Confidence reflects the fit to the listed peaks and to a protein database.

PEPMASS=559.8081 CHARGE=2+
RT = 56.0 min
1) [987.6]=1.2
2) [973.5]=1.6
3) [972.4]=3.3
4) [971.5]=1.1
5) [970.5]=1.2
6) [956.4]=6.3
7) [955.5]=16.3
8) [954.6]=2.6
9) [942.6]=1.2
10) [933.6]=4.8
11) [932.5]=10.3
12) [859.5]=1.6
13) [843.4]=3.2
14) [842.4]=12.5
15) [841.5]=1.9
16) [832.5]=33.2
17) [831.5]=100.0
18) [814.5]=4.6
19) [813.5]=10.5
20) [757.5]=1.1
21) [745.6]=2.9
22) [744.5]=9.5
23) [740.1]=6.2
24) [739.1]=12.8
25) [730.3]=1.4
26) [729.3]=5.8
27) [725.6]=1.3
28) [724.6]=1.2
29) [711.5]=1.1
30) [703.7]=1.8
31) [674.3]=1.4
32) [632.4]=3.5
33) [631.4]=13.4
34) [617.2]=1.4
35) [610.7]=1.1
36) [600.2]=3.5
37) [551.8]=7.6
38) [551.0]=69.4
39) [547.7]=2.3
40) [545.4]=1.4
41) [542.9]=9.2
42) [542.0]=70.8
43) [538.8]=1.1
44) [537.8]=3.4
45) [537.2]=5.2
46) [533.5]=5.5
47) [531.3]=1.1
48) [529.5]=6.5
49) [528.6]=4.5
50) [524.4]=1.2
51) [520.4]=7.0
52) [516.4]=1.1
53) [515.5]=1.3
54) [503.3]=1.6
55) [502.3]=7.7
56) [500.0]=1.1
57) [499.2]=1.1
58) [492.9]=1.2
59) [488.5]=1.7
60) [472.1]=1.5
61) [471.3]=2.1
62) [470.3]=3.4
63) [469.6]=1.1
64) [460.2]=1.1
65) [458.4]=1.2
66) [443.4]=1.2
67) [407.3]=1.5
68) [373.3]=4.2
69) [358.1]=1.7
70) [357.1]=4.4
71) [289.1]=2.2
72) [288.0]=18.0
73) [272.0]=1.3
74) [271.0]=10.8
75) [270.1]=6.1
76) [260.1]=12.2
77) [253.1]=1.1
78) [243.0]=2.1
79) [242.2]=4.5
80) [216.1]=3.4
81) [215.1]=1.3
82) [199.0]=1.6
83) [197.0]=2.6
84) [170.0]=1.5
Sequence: WTSIEEIIK 99%
Modifications: none
Elemental formula: C52H83N11O16
Calculated mass: 1117.6019 Da
Precursor mass error: -0.2 ppm
Intensity explained: 63%
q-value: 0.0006
Neutral mass: 1117.602 Da
Stretches of unproven order: none
Assignments:
242.2 y2-H2O
260.1 a2 or y2
270.1 b2-H2O
288.0 b2
357.1 b3-H2O
373.3 y3
470.3 b4-H2O
502.3 y4
503.3 y4 13C
551.0 precursor-H2O(2+)
631.4 y5
632.4 y5 13C
729.3 b6-NH3
730.3 b6-NH3 13C
744.5 y6
745.6 y6 13C
813.5 y7-H2O
831.5 y7
832.5 y7 13C
842.4 b7-NH3
843.4 b7-NH3 13C
932.5 y8
933.6 y8 13C
955.5 b8-NH3
956.4 b8-NH3 13C
972.4 b8
973.5 b8 13C

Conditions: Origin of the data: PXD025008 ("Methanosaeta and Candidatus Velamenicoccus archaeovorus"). Sample details: run type: fraction series; organism: Methanosaeta and Candidatus Velamenicoccus archaeovorus (enrichment culture); material: cells; medium: methanogenic medium with limonene as carbon source; fraction: gel slice 02. Proteins were proteolysed with trypsin. Spectra were acquired by CID fragmentation; the instrument was LTQ Orbitrap Velos. Fragments were measured at unit resolution, so match them within 0.5 m/z.